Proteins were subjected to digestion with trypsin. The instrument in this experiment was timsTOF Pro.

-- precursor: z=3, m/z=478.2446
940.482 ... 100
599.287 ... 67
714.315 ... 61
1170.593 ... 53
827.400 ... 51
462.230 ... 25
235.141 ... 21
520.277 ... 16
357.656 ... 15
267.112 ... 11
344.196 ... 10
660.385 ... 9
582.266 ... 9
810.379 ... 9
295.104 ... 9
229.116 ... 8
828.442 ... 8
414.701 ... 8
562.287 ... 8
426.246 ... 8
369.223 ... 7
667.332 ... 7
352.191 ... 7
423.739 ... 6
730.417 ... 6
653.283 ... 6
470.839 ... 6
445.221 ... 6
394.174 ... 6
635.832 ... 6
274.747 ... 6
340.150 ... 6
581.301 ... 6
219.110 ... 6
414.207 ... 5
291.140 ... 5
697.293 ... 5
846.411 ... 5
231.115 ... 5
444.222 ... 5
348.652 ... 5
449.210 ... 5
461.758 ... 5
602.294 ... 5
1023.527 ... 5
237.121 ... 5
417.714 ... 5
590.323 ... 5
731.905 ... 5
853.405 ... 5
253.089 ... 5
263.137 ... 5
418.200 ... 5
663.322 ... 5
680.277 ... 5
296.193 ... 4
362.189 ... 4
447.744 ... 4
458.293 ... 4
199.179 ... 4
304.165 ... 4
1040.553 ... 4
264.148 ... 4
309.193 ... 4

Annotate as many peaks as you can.
ion	m/z
internal ID	229.116
internal MV	231.115
a2+	235.141
b2+	263.137
y5-H2O++	291.140
y2+	304.165
y6-H2O++	348.652
y6++	357.656
b3+	394.174
y7++	414.207
y4-H2O+	444.222
y11+++	445.221
y4+	462.230
y9++	520.277
y5-NH3+	582.266
y5+	599.287
y11++	667.332
y6-NH3+	697.293
y6+	714.315
y7-NH3+	810.379
y7+	827.400
y8+	940.482
y10+	1170.593

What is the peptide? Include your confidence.
VYMVLIDHTGER
Est. probability: 99%